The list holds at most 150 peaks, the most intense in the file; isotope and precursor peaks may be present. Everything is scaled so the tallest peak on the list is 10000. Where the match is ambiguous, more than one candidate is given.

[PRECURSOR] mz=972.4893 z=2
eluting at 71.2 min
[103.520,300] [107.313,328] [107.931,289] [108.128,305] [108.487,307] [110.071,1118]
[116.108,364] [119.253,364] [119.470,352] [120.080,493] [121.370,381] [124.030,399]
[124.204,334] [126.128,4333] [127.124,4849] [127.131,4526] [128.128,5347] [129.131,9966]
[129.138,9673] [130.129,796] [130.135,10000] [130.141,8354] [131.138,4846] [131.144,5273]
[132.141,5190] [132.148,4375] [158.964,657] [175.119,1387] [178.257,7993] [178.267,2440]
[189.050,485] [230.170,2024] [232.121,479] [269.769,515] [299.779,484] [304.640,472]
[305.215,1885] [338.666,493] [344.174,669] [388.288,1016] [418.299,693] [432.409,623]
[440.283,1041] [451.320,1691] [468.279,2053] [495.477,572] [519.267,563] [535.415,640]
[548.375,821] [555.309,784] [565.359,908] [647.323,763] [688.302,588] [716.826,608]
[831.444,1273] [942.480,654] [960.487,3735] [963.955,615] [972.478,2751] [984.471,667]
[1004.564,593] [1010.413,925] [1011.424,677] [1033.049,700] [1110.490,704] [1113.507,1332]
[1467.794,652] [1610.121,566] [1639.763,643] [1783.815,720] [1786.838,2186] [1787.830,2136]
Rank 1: [TMTpro]-YSWQDEIAQGTWR
Certainty: 0.90
Mods: a TMTpro tag on the N-terminus
Intensity explained: 71%
Bond coverage: 7 of 12
Protein match: Synemin (Synm, Q70IV5)
Protein's organism: Mus musculus
Neutral mass: 1942.964 Da
Annotated peaks: {"126.128": "reporter ion", "127.124": "reporter ion", "127.131": "reporter ion", "128.128": "reporter ion", "129.131": "reporter ion", "129.138": "reporter ion", "130.129": "reporter ion", "130.135": "reporter ion", "130.141": "reporter ion", "131.138": "reporter ion", "131.144": "reporter ion", "132.141": "reporter ion", "132.148": "reporter ion", "175.119": "y1", "305.215": "tag ion", "344.174": "y2-NH3", "440.283": "a1", "468.279": "b1", "519.267": "y4", "555.309": "b2", "647.323": "y5", "831.444": "y7", "942.480": "y8-H2O", "960.487": "y8", "963.955": "precursor-NH3^2", "972.478": "precursor^2", "984.471": "b5", "1113.507": "b6"}

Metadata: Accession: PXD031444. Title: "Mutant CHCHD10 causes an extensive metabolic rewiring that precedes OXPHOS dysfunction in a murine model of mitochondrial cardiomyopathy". Sample origin: Mus musculus. Sample conditions: material: heart. The peptides come from proteins digested with trypsin. Precursors were fragmented using HCD; instrument: Orbitrap Fusion Lumos.